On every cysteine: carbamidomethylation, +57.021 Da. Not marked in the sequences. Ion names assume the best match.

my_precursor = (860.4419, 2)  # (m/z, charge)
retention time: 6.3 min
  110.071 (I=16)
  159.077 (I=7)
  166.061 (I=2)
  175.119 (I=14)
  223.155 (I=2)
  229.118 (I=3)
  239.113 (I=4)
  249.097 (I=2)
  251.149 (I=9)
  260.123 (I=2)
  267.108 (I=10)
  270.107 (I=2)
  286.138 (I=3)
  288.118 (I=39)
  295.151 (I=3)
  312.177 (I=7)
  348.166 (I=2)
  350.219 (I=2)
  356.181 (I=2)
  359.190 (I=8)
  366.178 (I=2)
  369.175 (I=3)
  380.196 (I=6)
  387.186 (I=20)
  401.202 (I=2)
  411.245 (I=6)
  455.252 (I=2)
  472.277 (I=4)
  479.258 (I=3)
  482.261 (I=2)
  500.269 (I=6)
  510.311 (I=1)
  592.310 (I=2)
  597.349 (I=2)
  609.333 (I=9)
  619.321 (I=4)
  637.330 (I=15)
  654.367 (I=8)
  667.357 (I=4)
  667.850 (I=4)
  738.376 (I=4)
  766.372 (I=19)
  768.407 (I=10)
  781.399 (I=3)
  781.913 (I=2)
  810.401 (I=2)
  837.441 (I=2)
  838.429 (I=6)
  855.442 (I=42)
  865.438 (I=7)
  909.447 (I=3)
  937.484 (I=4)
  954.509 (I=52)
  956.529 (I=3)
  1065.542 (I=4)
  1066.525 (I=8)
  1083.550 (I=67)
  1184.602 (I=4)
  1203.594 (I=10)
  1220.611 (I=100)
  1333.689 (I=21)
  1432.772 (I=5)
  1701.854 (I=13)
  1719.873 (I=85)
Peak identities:
  175.119 y1 +R
  312.177 y2 +H
  411.245 y3 +V
  510.311 y4 +V
  597.349 y5 +S
  654.367 y6 +G
  768.407 y7 +N
  855.442 y8 +S
  954.509 y9 +V
  1083.550 y10 +E
  1220.611 y11 +H
  1333.689 y12 +L
  667.357 y12²⁺
  1432.772 y13 +V
  781.399 y14²⁺ +E
  159.077 b2 +TG
  288.118 b3 +E
  387.186 b4 +V
  500.269 b5 +L
  637.330 b6 +H
  766.372 b7 +E
  865.438 b8 +V
  1066.525 b10 +SN
  295.151 y2-NH3
  937.484 y9-NH3
  1065.542 y10-H2O
  1203.594 y11-NH3
  270.107 b3-H2O
  369.175 b4-H2O
  482.261 b5-H2O
  619.321 b6-H2O
  260.123 a3
  359.190 a4
  472.277 a5
  609.333 a6
  738.376 a7
  837.441 a8
  1719.873 p
  223.155 LH-CO internal
  229.118 EV internal
  239.113 HE-CO internal
  249.097 HE-H2O internal
  251.149 LH internal
  267.108 HE internal
  286.138 GEV internal
  348.166 HEV-H2O internal
  350.219 VLH internal
  366.178 HEV internal
  479.258 EVLH internal
  110.071 immonium H
Peptide call: TGEVLHEVSNGSVVHR [confident]
Chemical formula: C72H118N24O25 | Bond coverage: 14 of 15 | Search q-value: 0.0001 | Order taken from the database: T1-G2

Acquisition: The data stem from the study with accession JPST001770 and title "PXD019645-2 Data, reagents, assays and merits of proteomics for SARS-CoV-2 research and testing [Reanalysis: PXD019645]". The proteins underwent trypsin digestion. Spectra from Orbitrap Fusion Lumos.